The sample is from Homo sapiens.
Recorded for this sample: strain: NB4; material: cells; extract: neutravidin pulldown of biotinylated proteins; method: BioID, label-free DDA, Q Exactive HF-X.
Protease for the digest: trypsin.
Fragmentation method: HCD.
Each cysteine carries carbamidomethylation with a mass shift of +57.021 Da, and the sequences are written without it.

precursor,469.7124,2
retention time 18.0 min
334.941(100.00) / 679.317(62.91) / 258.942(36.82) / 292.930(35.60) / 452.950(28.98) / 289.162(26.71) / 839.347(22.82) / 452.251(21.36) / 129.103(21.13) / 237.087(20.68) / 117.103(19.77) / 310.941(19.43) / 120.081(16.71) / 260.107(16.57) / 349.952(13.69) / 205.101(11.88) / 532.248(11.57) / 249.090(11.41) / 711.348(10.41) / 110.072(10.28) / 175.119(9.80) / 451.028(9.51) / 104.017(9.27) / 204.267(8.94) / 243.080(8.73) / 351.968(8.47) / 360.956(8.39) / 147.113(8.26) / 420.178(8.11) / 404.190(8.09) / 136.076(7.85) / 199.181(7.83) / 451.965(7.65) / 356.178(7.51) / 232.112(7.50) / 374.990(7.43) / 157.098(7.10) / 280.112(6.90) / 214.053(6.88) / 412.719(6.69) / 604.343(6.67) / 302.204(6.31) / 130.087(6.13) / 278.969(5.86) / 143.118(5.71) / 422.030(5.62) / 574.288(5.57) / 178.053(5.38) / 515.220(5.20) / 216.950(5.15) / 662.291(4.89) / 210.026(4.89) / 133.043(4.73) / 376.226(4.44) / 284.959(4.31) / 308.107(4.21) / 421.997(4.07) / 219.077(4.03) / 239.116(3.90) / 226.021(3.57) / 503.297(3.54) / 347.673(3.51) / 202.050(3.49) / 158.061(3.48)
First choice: VCFQDNR
Est. probability: 0.99
PTMs: only the fixed ones | Residues the ladder does not order: none
Fragment ions:
mz,ion
120.08,Imm-F
133.04,Imm-C(cam)
175.12,y1
232.11,a2
260.11,b2
289.16,y2
404.19,y3
420.18,y6++
515.22,y4-NH3
532.25,y4
662.29,y5-NH3
679.32,y5
839.35,y6